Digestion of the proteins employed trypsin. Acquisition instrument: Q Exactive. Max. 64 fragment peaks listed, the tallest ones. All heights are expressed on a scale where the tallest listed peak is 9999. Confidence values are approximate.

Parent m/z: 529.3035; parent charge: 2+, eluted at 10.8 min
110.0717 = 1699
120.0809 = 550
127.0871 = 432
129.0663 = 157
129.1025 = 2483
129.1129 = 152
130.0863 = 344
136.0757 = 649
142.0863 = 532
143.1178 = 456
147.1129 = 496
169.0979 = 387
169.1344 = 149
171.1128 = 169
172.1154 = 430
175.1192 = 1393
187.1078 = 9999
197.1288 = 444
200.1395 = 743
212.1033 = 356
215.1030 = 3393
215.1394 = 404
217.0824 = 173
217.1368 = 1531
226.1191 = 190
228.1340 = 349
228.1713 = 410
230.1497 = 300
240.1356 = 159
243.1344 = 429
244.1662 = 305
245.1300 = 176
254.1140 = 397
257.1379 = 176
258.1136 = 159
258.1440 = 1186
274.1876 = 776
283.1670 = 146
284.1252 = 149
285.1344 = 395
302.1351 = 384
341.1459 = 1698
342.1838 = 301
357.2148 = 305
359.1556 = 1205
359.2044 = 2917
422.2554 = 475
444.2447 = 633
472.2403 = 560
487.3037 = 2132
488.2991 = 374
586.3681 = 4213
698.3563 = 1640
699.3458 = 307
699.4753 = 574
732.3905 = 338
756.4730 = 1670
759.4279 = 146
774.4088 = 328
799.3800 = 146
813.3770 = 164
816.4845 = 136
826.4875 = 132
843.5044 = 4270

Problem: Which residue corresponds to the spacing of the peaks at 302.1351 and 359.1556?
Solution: Gap 57.0205: glycine (G), residue mass 57.0215.

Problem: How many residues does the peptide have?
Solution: Residues: 10.

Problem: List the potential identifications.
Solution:
  DVSGIVKPSR - firm

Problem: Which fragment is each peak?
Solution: R immonium at 129.1129 | GI-CO internal at 143.1178 | GI internal at 171.1128 | y(1) at 175.1192 | a(2) at 187.1078 | b(2) at 215.1030 | VK internal at 228.1713 | SGI-H2O internal at 240.1356 | SGI internal at 258.1440 | b(3)-H2O at 284.1252 | b(3) at 302.1351 | b(4)-H2O at 341.1459 | VSGI internal at 357.2148 | b(4) at 359.1556 | y(3) at 359.2044 | y(8)(2+) at 422.2554 | a(5) at 444.2447 | b(5) at 472.2403 | y(4) at 487.3037 | y(5) at 586.3681 | y(7) at 756.4730 | y(8)-NH3 at 826.4875 | y(8) at 843.5044

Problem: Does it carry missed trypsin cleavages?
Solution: No.